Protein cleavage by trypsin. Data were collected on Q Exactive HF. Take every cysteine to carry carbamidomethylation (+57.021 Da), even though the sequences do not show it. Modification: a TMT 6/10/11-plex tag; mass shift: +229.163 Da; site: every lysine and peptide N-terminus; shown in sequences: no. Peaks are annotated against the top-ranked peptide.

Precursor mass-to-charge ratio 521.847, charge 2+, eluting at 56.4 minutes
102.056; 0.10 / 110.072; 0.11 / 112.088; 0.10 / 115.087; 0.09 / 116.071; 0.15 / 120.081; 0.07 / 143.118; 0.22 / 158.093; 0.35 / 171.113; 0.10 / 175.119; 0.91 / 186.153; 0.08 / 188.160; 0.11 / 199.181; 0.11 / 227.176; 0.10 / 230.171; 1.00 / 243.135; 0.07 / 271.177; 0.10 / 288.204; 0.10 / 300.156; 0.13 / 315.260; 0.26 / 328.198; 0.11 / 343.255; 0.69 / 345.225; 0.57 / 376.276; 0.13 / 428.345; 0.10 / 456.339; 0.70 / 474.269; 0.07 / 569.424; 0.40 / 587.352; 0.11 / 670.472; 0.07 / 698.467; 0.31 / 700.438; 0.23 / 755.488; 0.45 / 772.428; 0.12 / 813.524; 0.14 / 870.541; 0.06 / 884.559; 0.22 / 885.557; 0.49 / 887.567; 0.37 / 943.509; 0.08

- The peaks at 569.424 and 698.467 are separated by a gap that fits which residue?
  With a residue mass of 129.043, glutamate (E) matches the gap of 129.043.

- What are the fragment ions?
  102.056 is immonium E; 112.088 is immonium R-NH3; 143.118 is int(GI-CO); 158.093 is y1-NH3; 171.113 is int(GI); 175.119 is y1; 199.181 is int(II-CO); 227.176 is int(II); 230.171 is tag ion; 243.135 is int(IE); 271.177 is y2-NH3; 288.204 is y2; 300.156 is int(IEG); 315.260 is a1; 328.198 is y3-NH3; 343.255 is b1; 345.225 is y3; 428.345 is a2; 456.339 is b2; 474.269 is y4; 569.424 is b3; 587.352 is y5; 670.472 is a4; 698.467 is b4; 700.438 is y6; 755.488 is b5

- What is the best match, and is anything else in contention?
  LIIEGIR [firm]

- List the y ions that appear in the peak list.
  y1, y2, y3, y4, y5 and y6.